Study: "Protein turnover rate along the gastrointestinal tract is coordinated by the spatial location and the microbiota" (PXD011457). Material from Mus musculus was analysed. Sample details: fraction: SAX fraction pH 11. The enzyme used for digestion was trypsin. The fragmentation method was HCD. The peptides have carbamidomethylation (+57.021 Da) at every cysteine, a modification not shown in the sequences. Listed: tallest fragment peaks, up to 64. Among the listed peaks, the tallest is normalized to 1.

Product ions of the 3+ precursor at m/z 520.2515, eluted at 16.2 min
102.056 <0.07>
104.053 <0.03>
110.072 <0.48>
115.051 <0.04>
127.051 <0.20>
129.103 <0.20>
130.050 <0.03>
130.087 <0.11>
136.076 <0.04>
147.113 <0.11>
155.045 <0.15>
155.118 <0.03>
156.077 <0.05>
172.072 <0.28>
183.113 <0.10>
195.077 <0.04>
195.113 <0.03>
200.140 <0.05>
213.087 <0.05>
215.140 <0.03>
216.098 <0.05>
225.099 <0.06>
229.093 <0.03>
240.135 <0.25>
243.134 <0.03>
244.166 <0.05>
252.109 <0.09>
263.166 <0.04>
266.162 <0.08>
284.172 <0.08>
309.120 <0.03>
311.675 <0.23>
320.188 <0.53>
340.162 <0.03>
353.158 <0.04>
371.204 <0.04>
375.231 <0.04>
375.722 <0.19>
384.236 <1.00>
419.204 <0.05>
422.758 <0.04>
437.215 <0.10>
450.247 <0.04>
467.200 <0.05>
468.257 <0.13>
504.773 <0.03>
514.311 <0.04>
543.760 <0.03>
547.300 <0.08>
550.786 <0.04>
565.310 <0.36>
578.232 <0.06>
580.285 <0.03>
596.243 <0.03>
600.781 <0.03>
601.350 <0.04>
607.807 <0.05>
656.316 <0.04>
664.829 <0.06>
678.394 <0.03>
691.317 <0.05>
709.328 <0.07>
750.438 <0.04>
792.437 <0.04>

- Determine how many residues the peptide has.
  13 residues long.

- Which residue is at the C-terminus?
  K, that is, lysine.

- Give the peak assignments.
  384.236 = y6 2+, 129.103 = y1-H2O, 375.722 = y6-NH3 2+, 147.113 = y1, 130.087 = y1-NH3, 102.056 = a1, 664.829 = y11 2+, 607.807 = y10 2+, 213.087 = b2-H2O, 750.438 = y6-NH3, 514.311 = y4, 656.316 = y11-NH3 2+, 550.786 = y9 2+, 130.050 = b1, 104.053 = imm M

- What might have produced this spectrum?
  1. [Acetyl]-STNNMSDPRRPNK (confidence 0.99)
Likely interfering peptide: GNIETNHNLPPSHK/3 at m/z 519.93, with 172.072 = b2, 284.172 = y2, 371.204 = y3, 468.257 = y4, 565.310 = y5, 678.394 = y6, 792.437 = y7